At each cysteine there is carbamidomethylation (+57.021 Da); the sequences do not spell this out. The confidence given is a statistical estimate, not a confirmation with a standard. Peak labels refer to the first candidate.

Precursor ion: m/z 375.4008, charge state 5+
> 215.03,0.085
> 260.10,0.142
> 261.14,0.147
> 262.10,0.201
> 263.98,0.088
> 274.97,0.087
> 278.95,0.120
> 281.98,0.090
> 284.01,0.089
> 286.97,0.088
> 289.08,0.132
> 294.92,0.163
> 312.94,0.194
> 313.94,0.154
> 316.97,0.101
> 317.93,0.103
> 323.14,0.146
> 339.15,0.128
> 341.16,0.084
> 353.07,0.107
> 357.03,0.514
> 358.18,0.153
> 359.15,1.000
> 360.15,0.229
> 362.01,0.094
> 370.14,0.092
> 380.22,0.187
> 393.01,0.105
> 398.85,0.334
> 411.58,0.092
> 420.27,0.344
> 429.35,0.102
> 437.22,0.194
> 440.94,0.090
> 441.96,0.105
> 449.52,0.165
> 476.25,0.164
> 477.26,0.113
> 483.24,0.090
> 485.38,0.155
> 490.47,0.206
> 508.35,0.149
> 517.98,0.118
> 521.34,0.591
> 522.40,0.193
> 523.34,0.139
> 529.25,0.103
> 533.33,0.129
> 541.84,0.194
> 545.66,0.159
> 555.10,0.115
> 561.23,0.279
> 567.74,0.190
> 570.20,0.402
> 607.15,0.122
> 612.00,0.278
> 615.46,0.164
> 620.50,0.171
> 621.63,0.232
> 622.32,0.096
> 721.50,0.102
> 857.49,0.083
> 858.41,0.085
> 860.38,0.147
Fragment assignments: 380.22 is b3, 420.27 is y3, 429.35 is b8(2+), 437.22 is b4, 508.35 is b5, 521.34 is y4, 522.40 is y4 iso1, 570.20 is b11(2+), 620.50 is b12(2+), 857.49 is b8
Suggested sequence: IEHGALVHHSGTITCLK
Chance of being right: 99%
Mods: only the fixed ones | Precursor error: +0.0 ppm | Intensity explained: 22% | Cleavages seen: 8 of 16 | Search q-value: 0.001 | Neutral mass: 1871.968 Da | Order taken from the database: I1-H3, L6-H8, H9-G11, C15-K17

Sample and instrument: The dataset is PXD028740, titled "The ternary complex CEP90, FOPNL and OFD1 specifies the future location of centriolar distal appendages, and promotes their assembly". Taxonomy: Homo sapiens. BioID proximity labelling with FOPNL as bait was used to find proteins near the centrosomal pool of FOPNL in human cells. Centrosome-nucleus complexes from Flp-In HEK293 cells expressing myc-BirA-FOPNL or myc-BirA alone were purified on streptavidin and analysed by label-free LC-MS/MS, with 2 and 3 replicates respectively. Conditions of this sample: strain: HEK293 Flp-In T-REx; material: centrosome-nucleus complexes; extract: streptavidin pull-down (BioID). Digestion of the proteins employed trypsin. The spectra come from Orbitrap Fusion, and fragmentation was by CID. MS2 resolution: low (0.5 m/z tolerance).